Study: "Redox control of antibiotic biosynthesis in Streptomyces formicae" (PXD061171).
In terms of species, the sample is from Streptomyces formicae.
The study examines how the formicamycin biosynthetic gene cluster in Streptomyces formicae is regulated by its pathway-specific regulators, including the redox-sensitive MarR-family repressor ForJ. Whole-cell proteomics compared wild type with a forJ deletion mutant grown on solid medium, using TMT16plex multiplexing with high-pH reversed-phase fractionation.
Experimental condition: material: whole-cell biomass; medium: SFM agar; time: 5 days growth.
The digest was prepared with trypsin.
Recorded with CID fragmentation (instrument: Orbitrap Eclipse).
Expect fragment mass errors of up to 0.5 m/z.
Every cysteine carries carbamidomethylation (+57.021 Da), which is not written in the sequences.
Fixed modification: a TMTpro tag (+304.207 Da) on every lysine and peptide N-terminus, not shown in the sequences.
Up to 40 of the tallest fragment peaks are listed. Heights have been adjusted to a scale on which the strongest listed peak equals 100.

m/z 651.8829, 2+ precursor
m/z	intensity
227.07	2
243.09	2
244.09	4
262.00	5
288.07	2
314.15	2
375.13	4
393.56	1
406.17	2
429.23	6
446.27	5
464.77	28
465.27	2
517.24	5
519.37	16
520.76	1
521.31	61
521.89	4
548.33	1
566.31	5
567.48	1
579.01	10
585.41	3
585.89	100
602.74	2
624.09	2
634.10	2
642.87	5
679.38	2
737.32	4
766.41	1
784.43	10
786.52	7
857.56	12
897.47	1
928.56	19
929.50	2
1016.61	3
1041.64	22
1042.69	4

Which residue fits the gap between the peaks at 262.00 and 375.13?
Gap 113.13: leucine or isoleucine (L/I), residue mass 113.08.

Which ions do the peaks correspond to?
ion	m/z
y2 +EN	262.00
y3 +L	375.13
y4 +A	446.27
y5 +A	517.24
y8 +PGL	784.43
b2 +TL	519.37
b5 +PGL	786.52
b6 +A	857.56
b7 +A	928.56
b8 +L	1041.64
y2-H2O	244.09
y4-NH3	429.23
y8-H2O	766.41
precursor-H2O^2	642.87
b7 M+1	929.50
b8 M+1	1042.69

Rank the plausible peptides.
TLPGLAALEN [0.99]

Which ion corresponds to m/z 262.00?
m/z 262.00 is labelled y2, which refers to the last 2 residues (EN), charge 1+.

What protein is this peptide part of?
Phosphoglycerate kinase (pgk, A0A291Q5S5), residues 394 to 403.